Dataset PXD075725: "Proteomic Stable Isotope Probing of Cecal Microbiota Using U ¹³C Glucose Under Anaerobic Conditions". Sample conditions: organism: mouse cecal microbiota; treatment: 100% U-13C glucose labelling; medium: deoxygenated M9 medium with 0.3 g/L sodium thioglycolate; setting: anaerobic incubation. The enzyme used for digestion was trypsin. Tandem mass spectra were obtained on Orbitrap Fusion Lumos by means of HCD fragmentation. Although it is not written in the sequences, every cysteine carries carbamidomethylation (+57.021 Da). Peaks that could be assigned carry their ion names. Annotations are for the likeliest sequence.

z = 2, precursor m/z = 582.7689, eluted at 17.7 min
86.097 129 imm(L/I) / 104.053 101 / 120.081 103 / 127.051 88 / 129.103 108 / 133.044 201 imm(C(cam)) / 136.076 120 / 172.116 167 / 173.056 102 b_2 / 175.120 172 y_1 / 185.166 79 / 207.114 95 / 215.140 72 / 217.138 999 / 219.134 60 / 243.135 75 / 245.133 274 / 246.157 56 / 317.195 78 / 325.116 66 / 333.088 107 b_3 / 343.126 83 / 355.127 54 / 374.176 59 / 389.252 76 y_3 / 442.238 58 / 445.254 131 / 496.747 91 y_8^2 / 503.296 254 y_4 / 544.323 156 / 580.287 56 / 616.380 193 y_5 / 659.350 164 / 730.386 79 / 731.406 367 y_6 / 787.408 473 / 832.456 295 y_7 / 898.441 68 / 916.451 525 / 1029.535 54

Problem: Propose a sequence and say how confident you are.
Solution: {"GDCTDINTLR": "secure"}

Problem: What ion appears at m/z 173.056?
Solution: m/z: 173.056 | Ion: b_2 | Description: the first 2 residues (GD), charge 1+

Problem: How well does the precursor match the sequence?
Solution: The calculated m/z comes out at 582.7693, for an error of -0.7 ppm.

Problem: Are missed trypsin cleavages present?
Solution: There are none.

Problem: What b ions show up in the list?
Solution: b2 and b3.